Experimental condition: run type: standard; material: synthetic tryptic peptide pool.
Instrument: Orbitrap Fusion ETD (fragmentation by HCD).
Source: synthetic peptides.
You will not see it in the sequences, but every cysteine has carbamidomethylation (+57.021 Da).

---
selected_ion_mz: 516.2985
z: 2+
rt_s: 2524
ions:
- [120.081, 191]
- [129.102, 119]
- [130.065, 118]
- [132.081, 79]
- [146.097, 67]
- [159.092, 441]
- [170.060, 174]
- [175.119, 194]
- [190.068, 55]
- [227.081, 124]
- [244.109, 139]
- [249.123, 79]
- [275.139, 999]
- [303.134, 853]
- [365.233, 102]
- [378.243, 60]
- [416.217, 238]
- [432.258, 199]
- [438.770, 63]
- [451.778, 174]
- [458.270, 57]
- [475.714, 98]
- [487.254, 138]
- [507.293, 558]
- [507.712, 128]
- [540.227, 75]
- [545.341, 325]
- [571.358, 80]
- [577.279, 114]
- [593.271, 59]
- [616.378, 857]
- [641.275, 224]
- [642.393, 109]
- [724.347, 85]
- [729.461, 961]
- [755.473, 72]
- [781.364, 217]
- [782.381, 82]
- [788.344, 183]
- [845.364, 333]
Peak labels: 175.119 [y1], 432.258 [y3], 545.341 [y4], 616.378 [y5], 729.461 [y6], 365.233 [y6(2+)], 438.770 [y7(2+)], 303.134 [b2], 416.217 [b3], 487.254 [b4], 275.139 [a2], 507.293 [precursor-H2O(2+)], 120.081 [imm F]
Interpretation: (+26)-EFLALKER, 90%
Precursor mass error: +1.3 ppm; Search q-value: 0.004; Order not shown by the fragments: K6-E7